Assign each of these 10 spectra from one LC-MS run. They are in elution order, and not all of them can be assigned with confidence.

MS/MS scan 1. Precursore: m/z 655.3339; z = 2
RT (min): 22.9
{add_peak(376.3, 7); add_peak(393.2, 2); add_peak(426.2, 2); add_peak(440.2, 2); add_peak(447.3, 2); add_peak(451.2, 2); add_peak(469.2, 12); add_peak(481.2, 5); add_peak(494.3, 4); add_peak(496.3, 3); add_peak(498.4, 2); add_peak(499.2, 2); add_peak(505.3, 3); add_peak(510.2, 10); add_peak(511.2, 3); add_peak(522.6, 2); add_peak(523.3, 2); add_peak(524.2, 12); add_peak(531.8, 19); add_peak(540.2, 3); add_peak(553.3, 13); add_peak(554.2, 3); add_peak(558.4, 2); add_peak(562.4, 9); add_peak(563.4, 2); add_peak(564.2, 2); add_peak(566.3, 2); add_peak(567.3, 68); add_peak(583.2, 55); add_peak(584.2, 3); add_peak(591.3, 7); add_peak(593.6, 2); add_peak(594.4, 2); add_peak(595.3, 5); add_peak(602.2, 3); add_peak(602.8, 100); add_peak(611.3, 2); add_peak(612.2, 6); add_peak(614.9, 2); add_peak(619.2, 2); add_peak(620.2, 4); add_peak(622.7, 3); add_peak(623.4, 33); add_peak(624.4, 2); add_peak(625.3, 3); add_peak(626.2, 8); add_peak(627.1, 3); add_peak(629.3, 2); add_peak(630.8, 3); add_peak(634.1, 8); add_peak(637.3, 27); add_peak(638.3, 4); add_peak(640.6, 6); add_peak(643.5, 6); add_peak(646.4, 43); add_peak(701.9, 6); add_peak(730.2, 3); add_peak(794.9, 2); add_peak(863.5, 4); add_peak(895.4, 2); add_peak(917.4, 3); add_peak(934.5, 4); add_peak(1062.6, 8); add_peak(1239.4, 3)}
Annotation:
376.3 y5+
447.3 y6+
494.3 b2+
591.3 b3+
863.5 b6+
934.5 b7+
1062.6 b9+
558.4 y7-NH3+
646.4 prec-H2O++
ID: (tmt)-YTPSGQAGAAAS (0.90)
Source protein: Fructose-bisphosphate aldolase A (ALDOA, P04075)

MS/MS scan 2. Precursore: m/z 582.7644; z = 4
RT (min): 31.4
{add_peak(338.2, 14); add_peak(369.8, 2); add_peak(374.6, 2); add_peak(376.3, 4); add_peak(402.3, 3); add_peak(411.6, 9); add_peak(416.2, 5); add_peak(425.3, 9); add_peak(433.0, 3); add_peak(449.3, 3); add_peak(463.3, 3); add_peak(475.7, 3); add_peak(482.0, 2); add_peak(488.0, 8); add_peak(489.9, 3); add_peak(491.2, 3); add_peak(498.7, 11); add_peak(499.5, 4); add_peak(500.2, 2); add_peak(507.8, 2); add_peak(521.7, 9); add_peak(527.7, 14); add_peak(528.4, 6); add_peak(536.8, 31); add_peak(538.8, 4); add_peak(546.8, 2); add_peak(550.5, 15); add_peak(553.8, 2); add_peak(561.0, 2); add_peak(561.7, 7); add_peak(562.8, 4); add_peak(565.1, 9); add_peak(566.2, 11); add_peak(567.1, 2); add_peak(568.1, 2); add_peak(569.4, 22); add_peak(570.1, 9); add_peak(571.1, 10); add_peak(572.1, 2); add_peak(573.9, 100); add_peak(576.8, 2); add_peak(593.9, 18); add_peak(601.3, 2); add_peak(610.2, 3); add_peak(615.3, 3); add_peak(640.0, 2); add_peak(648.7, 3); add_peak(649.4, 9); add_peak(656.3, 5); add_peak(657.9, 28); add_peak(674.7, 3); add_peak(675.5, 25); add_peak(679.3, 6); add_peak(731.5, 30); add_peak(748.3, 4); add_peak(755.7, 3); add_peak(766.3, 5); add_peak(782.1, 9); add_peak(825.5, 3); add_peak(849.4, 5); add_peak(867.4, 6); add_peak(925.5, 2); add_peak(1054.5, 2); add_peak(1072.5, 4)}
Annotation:
657.9 y11++
731.5 y12++
782.1 y13++
521.7 y13+++
825.5 y14++
565.1 b3+
679.3 b5+
766.3 b6+
867.4 b7+
748.3 b6-H2O+
849.4 b7-H2O+
425.3 y3-H2O+ or b7-H2O++
ID: (tmt)-YGDGGSTFQ(deam)STTGHC(cam)VHMR (0.75); or (tmt)-YGDGGSTFQSTTGHC(cam)VHMR(cit) (0.10)
Positional isomers that this scan does not fully resolve.
Source protein: Heterogeneous nuclear ribonucleoprotein H (HNRNPH1, P31943)

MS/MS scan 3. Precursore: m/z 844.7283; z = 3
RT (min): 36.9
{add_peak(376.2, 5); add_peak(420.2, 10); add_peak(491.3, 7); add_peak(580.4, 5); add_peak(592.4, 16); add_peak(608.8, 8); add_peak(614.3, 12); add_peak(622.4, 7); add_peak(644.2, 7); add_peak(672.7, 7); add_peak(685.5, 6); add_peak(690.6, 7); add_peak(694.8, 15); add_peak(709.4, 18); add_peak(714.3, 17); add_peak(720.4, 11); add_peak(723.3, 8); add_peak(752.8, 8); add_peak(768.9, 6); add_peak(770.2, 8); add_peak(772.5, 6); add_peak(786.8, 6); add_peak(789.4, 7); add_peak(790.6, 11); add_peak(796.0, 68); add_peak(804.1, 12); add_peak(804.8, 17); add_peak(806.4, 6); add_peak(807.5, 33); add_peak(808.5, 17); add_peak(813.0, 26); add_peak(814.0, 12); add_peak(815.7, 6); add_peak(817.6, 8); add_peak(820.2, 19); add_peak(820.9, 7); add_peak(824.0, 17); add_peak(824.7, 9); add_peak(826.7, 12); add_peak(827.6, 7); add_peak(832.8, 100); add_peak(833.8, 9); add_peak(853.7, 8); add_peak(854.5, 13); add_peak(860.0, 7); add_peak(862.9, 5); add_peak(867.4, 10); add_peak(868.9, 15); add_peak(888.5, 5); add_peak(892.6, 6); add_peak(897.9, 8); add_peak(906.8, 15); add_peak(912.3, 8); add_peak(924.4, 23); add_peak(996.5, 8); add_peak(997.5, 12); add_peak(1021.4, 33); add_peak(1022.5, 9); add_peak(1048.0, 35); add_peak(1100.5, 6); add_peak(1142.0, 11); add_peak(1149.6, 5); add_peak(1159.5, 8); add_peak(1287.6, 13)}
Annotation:
376.2 y1+
491.3 y2+
592.4 y3+
720.4 y4+
807.5 y5+
690.6 b4+
892.6 b6+
862.9 b14++
888.5 y6-H2O+
868.9 y14-H2O++
906.8 b15++ or y6+
808.5 y5+ 13C
ID: (tmt)-M(ox)LAESDESGDEESVSQTDK(tmt) picked at isotope +1 (0.99)
Source protein: Oxysterol-binding protein 1 (OSBP, P22059)

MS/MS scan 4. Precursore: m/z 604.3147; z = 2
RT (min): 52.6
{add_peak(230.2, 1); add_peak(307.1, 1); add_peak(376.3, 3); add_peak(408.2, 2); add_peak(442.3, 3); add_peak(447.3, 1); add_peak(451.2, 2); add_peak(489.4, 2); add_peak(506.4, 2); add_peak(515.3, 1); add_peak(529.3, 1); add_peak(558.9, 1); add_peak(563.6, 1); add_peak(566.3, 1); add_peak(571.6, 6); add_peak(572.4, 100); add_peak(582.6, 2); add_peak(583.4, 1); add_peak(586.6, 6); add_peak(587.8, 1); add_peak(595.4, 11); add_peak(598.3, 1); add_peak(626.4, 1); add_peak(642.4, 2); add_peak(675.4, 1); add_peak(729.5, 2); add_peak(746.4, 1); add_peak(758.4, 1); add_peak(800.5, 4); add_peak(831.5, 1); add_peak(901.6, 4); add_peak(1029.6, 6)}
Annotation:
307.1 y2+
408.2 y3+
642.4 b4+
729.5 b5+
800.5 b6+
901.6 b7+
1029.6 b8+
595.4 prec-H2O++
ID: (tmt)-VAELSATQC(cam) (0.90)
Source protein: DDB1- and CUL4-associated factor 8 (DCAF8, Q5TAQ9)

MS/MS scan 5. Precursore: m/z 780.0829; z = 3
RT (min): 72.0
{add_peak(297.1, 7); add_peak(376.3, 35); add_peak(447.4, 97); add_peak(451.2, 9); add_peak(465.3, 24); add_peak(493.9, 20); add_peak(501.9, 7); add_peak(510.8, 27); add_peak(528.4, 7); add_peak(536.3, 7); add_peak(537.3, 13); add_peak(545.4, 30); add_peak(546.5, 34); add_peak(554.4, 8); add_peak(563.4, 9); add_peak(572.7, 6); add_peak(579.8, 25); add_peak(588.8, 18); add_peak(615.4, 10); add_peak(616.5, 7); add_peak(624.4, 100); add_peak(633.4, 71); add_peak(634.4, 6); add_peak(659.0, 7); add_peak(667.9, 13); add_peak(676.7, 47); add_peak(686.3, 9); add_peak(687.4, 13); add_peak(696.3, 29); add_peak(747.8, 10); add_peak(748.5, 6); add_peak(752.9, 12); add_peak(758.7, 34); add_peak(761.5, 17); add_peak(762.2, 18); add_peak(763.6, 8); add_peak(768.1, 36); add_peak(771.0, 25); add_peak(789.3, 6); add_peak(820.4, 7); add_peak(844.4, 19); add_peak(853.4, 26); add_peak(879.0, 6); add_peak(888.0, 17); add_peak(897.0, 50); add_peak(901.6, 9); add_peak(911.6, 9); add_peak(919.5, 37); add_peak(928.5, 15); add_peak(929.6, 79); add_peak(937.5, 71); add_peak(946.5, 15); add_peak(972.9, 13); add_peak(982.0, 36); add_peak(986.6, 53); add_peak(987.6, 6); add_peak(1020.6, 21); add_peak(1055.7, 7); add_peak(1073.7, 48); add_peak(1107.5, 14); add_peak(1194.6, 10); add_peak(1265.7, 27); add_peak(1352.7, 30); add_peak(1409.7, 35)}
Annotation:
376.3 y1+
447.4 y2+
546.5 y3+
633.4 y4+
761.5 y5+
929.6 y7+
465.3 y7++
986.6 y8+
493.9 y8++
1073.7 y9+
537.3 y9++
572.7 y10++
563.4 b3+
820.4 b6+
919.5 b7+
1020.6 b8+
510.8 b8++
1107.5 b9+
554.4 b9++
1194.6 b10+
1265.7 b11+
1352.7 b12+
676.7 b12++
1409.7 b13+
789.3 b15++
853.4 b16++
897.0 b17++
615.4 y4-H2O+
911.6 y7-H2O+
1055.7 y9-H2O+
901.6 b7-H2O+
588.8 b10-H2O++
624.4 b11-H2O++
667.9 b12-H2O++
696.3 b13-H2O++
844.4 b16-H2O++
888.0 b17-H2O++
946.5 b18++ or y18++
634.4 y4+ 13C
987.6 y8+ 13C
ID: (tmt)-M(ox)ADIGSVTSSASGPAQSVAK(tmt) (0.99)
Source protein: RRP12-like protein (RRP12, Q5JTH9)

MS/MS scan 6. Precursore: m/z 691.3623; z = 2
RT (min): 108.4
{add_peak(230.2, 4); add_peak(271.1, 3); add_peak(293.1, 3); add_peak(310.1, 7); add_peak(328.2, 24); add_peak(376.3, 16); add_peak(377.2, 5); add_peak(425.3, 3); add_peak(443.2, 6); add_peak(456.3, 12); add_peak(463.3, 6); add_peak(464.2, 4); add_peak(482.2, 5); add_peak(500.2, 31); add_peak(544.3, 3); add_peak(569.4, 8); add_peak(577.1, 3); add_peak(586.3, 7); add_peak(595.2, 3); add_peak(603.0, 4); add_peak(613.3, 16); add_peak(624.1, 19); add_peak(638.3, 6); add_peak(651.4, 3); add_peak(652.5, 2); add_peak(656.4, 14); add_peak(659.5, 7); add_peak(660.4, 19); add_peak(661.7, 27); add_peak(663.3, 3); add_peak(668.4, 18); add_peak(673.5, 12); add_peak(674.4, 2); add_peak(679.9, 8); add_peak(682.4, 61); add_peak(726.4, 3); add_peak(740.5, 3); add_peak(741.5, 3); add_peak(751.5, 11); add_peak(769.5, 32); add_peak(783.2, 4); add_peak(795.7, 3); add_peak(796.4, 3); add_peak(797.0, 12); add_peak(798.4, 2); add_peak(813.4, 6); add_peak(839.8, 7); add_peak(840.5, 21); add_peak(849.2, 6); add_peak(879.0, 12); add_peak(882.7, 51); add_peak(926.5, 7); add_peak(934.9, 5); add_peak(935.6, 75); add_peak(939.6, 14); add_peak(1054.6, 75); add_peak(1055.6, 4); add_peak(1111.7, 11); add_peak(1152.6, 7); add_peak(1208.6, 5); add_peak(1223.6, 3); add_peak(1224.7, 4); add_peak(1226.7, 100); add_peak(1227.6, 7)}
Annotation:
271.1 y2+
328.2 y3+
443.2 y4+
500.2 y5+
613.3 y6+
726.4 y7+
813.4 y8+
926.5 y9+
456.3 b2+
569.4 b3+
656.4 b4+
769.5 b5+
882.7 b6+
939.6 b7+
1054.6 b8+
1111.7 b9+
1226.7 b10+
310.1 y3-H2O+
482.2 y5-H2O+
595.2 y6-H2O+
638.3 b4-H2O+
751.5 b5-H2O+
1208.6 b10-H2O+
741.5 a5+
682.4 prec-H2O++
1227.6 b10+ 13C
ID: (tmt)-PELSLLGDGDH (0.99)
Source protein: Isoamyl acetate-hydrolyzing esterase 1 homolog (IAH1, Q2TAA2)

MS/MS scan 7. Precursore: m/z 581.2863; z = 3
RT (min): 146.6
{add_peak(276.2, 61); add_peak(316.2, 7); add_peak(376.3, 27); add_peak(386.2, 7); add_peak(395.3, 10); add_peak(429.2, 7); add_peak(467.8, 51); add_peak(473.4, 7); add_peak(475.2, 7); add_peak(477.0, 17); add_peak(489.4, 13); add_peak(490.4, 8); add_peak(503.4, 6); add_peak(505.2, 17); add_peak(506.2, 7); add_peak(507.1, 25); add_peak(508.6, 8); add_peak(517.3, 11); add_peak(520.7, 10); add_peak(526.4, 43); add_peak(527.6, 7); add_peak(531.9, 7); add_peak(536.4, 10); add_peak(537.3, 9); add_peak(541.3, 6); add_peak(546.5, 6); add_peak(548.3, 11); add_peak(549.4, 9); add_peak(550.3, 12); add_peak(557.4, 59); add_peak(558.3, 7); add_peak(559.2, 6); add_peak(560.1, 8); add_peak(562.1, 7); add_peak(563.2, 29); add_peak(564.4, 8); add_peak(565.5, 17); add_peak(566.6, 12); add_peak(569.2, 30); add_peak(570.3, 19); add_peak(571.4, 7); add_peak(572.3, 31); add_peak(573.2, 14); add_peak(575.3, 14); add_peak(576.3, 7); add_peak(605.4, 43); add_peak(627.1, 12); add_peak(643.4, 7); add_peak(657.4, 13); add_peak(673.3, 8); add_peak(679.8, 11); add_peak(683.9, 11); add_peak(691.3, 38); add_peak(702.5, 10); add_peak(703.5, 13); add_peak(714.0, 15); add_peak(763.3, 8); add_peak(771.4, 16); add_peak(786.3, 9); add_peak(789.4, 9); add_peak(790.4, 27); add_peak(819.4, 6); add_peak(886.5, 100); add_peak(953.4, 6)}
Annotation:
316.2 y2+
429.2 y3+
691.3 y5+
790.4 y6+
953.4 y7+
520.7 y8++
517.3 b3+
702.5 b6+
789.4 b7+
395.3 b7++
477.0 b8++
526.4 b9++
673.3 y5-H2O+
771.4 b7-H2O+
386.2 b7-H2O++
467.8 b8-H2O++
489.4 a3+
ID: (tmt)-SLSGGASYVDFLC(cam)H (0.99)
Source protein: Protein transport protein Sec24C (SEC24C, P53992)

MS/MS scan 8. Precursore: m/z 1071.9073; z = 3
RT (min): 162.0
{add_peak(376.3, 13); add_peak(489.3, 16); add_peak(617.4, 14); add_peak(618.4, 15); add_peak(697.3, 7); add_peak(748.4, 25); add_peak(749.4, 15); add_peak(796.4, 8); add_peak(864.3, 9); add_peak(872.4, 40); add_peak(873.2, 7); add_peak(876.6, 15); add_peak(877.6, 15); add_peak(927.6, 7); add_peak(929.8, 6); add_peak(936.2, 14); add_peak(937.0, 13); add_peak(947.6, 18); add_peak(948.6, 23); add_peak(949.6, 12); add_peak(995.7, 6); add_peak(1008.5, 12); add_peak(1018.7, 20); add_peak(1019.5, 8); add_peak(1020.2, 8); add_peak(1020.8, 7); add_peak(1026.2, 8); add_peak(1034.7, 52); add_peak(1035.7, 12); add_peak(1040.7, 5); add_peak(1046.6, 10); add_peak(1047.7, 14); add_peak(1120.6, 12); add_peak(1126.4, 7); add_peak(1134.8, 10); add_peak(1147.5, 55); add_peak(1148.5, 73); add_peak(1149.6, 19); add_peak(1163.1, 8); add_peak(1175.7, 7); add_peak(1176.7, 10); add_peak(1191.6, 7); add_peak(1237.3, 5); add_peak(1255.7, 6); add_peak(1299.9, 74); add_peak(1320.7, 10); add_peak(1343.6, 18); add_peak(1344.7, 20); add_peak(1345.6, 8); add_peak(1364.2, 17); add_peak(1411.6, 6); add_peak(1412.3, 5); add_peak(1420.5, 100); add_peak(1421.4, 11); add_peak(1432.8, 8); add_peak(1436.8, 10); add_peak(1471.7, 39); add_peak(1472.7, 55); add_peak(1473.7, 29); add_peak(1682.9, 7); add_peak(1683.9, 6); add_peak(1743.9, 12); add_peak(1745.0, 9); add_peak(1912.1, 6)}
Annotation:
376.3 y1+
489.3 y2+
617.4 y3+
748.4 y4+
948.6 y6+
1047.7 y7+
1175.7 y8+
936.2 y14++
1163.1 y18++
1147.5 b8+
1343.6 b10+
1471.7 b11+
1020.2 b16++
872.4 y13++ or b6-H2O+
749.4 y4+ 13C
949.6 y6+ 13C
ID: (tmt)-NPSTNFQEPVQPLTQQQVAQ(deam)MQLK(tmt) (0.30); or (tmt)-NPSTNFQEPVQPLTQQQVAQMQ(deam)LK(tmt) (0.30); or (tmt)-NPSTNFQEPVQPLTQQQ(deam)VAQMQLK(tmt) (0.25)
Positional isomers that this scan does not fully resolve.
Source protein: Spermidine synthase (SRM, P19623)

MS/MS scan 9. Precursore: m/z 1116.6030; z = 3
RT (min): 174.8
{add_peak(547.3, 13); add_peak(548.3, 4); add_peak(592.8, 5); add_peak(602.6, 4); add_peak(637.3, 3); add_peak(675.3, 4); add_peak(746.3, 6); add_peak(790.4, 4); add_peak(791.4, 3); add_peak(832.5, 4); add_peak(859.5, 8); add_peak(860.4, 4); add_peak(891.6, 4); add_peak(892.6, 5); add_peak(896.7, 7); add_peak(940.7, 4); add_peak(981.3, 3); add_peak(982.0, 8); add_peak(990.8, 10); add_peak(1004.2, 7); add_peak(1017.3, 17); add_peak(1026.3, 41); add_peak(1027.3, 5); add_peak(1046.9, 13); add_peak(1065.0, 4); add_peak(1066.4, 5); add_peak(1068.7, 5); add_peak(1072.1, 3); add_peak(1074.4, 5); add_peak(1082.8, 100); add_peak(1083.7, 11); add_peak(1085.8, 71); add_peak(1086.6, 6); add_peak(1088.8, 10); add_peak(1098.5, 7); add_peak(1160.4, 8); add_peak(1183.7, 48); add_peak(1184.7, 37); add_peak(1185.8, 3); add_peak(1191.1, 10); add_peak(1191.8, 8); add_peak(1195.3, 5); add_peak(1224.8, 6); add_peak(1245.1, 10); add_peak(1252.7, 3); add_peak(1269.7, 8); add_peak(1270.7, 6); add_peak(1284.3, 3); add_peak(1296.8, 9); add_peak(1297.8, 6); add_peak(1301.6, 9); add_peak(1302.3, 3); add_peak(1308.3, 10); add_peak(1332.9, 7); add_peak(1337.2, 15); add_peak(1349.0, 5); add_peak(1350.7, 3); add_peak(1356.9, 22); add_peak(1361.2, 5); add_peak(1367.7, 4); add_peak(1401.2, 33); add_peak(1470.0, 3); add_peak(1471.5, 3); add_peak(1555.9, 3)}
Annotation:
547.3 y5+
746.3 y7+
859.5 y8+
1183.7 y11+
1296.8 y12+
1367.7 y13+
1555.9 y15+
602.6 b6++
832.5 b10++
990.8 b13++
1026.3 b14++
1082.8 b15++
1245.1 b18++
1301.6 b19++
1337.2 b20++
1401.2 b21++
548.3 y5+ 13C
860.4 y8+ 13C
1184.7 y11+ 13C
1297.8 y12+ 13C
ID: (tmt)-K(tmt)FQDLLSEEN(deam)ESTALPQVLAQPSTSR (0.50); or (tmt)-K(tmt)FQDLLSEENESTALPQVLAQPSTSR picked at isotope +1 (0.25); or (tmt)-K(tmt)FQ(deam)DLLSEENESTALPQVLAQPSTSR (0.15)
The extra dalton could be deamidation or an isotope peak.
Source protein: Serine/threonine-protein kinase Chk2 (CHEK2, O96017)

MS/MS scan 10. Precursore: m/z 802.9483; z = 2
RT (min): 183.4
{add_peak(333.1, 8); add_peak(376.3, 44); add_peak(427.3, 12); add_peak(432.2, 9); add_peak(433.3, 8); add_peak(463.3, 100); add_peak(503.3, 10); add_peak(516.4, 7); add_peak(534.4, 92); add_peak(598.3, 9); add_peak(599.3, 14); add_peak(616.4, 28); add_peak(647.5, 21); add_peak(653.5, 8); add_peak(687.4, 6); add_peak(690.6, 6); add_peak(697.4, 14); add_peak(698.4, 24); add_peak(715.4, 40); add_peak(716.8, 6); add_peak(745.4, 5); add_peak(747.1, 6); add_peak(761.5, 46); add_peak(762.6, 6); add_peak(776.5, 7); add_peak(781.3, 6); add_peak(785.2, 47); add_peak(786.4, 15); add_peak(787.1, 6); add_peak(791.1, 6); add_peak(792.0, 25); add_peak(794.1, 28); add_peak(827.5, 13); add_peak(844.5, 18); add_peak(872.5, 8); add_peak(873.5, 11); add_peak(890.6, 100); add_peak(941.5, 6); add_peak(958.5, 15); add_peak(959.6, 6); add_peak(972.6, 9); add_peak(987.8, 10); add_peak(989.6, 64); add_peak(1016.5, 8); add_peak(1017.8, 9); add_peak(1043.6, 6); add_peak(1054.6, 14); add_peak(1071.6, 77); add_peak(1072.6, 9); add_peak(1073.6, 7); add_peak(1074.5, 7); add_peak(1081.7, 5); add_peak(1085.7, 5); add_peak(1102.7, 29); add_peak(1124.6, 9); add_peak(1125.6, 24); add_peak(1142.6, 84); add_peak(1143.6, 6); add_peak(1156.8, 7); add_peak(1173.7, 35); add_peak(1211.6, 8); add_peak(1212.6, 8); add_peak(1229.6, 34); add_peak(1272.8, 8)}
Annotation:
376.3 y1+
463.3 y2+
534.4 y3+
647.5 y4+
761.5 y5+
890.6 y6+
989.6 y7+
1102.7 y8+
1173.7 y9+
1272.8 y10+
333.1 b3+
432.2 b4+
503.3 b5+
616.4 b6+
715.4 b7+
844.5 b8+
958.5 b9+
1071.6 b10+
1142.6 b11+
1229.6 b12+
516.4 y3-H2O+
872.5 y6-H2O+
873.5 y6-NH3+
972.6 y7-NH3+
1085.7 y8-NH3+
1156.8 y9-NH3+
598.3 b6-H2O+
599.3 b6-NH3+
697.4 b7-H2O+
698.4 b7-NH3+
827.5 b8-NH3+
941.5 b9-NH3+
1054.6 b10-NH3+
1124.6 b11-H2O+
1125.6 b11-NH3+
1211.6 b12-H2O+
687.4 a7+
1043.6 a10+
794.1 prec-H2O++
762.6 y5+ 13C
959.6 b9+ 13C
1072.6 b10+ 13C
1143.6 b11+ 13C
ID: NSMVALVENLASK(tmt) (0.99)
Source protein: Unconventional myosin-Ig (MYO1G, B0I1T2)

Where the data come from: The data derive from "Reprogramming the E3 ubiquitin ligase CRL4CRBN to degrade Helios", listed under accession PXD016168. This one is from Homo sapiens. Recorded for this sample: run type: fraction series; strain: Jurkat; material: cells; health: T-cell acute lymphoblastic leukemia cell line; time: 4 hours; tmt channels: vehicle (DMSO) x3, ALV1 1 µM, ALV2 1 µM; fraction: 7. Proteins were cut into peptides with trypsin. The peptide ions were fragmented by CID; the mass spectrometer was Orbitrap Fusion Lumos. Low-resolution MS/MS; allow 0.5 m/z on fragment masses.